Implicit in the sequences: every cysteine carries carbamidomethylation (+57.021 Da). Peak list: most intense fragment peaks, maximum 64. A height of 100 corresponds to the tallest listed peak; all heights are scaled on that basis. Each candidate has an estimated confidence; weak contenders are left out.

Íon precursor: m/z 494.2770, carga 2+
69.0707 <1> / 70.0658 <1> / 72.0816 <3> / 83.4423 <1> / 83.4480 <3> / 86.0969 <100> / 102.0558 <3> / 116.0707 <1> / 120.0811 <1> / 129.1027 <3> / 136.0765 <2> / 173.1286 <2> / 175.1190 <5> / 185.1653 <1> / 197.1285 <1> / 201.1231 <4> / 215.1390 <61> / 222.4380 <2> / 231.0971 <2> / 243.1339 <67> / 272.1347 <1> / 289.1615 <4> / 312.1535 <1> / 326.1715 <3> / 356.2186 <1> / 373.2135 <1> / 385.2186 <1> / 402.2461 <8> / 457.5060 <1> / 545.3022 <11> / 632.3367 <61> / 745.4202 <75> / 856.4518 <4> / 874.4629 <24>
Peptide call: IEISE[Methyl]LNR
Est. probability: 0.90
Other candidates: none
Formula: C42H74N12O15
Precursor mass error: -0.2 ppm
Explained intensity: 94%
Observed mass: 986.539 Da
Residues the ladder does not order: none
Marked peaks:
mz,ion
86.0969,Imm-L/I
745.4202,y6
243.1339,b2
215.1390,a2
632.3367,y5
874.4629,y7
545.3022,y4
402.2461,y3
175.1190,y1
201.1231,internal IS
289.1615,y2
856.4518,y7-H2O
102.0558,Imm-E
173.1286,internal IS-CO
231.0971,internal SE[Methyl]
272.1347,y2-NH3
373.2135,y6^2
356.2186,b3
385.2186,y3-NH3

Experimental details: Organism: Arabidopsis thaliana. Sample details: strain: Col-0; material: root; treatment: biotin 150 µM, 1 h; extract: streptavidin pull-down of biotinylated proteins. Digestion of the proteins employed trypsin. Instrument used: Q Exactive HF. Fragments with a clear isotope pattern were recalculated as singly charged ions.